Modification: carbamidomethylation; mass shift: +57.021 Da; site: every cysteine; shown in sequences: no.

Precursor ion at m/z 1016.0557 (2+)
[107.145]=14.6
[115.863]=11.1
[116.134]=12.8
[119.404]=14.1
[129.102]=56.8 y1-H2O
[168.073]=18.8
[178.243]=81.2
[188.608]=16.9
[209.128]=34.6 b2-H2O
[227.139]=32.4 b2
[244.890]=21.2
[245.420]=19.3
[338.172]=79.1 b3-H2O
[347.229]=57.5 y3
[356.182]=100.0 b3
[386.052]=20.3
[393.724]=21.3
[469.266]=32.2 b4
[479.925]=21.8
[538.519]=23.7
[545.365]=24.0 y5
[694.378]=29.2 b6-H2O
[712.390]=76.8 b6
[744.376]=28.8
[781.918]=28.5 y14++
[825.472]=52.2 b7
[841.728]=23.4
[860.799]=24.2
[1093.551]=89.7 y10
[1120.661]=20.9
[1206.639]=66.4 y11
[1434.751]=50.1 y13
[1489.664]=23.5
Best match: (+26)-LSEIKDILGNDFDVVSLK
Conf.: good
Calculated mass: 2030.0936 Da
Mass error: +1.6 ppm
Share of listed intensity explained: 66%
Bond coverage: 9 of 17
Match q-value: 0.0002
Precursor neutral mass: 2030.097 Da

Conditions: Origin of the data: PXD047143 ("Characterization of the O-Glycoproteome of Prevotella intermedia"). Sample from Prevotella intermedia ATCC 25611 = DSM 20706. Experimental condition: strain: ATCC 25611. The protein sample was treated with trypsin for digestion. Acquired on Orbitrap Fusion Lumos with HCD.